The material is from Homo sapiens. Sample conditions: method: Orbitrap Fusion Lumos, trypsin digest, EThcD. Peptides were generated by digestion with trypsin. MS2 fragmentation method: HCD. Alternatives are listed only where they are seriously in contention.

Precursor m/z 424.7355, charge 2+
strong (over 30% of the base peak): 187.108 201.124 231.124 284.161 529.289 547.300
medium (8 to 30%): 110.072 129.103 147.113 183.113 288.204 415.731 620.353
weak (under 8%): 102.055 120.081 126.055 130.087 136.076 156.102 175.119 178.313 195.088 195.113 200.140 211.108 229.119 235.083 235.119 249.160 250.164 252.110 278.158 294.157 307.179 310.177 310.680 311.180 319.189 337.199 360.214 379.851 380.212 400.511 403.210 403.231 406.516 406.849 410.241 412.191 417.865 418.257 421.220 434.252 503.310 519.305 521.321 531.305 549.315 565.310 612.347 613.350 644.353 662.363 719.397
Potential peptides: {"EVAKHPPA": 0.99}
Mods: none; Elemental formula: C38H61N11O11; Mass error: +1.5 ppm; Bonds covered: 7 of 7; Precursor neutral mass: 847.456 Da; Termini: one end was not made by the enzyme; Order not fixed by the main ion series: none
Ion assignments: 284.16 y3, 187.11 y2, 201.12 a2, 547.30 b5-H2O, 415.73 precursor-H2O²⁺, 620.35 y6, 110.07 Imm-H, 200.14 internal-AK, 421.22 y4, 337.20 internal-AKH, 102.06 a1, 310.68 y6²⁺, 403.21 y4-H2O, 644.35 b6-H2O, 229.12 b2, 235.12 internal-HP, 211.11 b2-H2O, 195.11 internal-PP, 360.21 y7²⁺, 434.25 internal-AKHP, 549.32 y5, 565.31 b5, 380.21 b7²⁺, 410.24 b4-H2O, 662.36 b6